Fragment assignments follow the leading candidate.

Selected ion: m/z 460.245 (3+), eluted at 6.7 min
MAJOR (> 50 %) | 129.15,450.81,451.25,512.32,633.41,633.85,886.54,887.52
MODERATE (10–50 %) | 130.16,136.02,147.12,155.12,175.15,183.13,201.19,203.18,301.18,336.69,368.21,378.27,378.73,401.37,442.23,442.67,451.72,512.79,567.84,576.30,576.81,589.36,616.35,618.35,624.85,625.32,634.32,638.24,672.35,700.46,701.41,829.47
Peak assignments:
- 175.15: y1 +R
- 401.37: y3 +II
- 201.19: y3 2+
- 700.46: y7
- 829.47: y8 +E
- 886.54: y9 +G
- 512.32: y10 2+ +H
- 576.30: y12 2+ +GA
- 633.41: y13 2+ +N
- 701.41: y7 isotope
- 887.52: y9 isotope
Proposed peptide: INGAHGEGGGQIIR (confidence 0.99)
Mods: none
Chemical formula: C57H95N21O19
Monoisotopic mass: 1377.7113 Da
Explained intensity: 34%
Backbone bonds with an ion: 8 of 13
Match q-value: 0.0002
Protein's organism: Nitrosopumilus maritimus
Order not fixed by the main ion series: G3-A4, G8-Q11

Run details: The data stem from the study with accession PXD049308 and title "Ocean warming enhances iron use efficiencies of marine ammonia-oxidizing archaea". Taxon: Nitrosopumilus maritimus SCM1. Conditions of this sample: strain: SCM1; material: whole cells; medium: trace metal clean medium with 1 mM ammonia. Digest: trypsin. The experiment used Orbitrap Fusion as its mass spectrometer. Fragment tolerance: 0.5 m/z.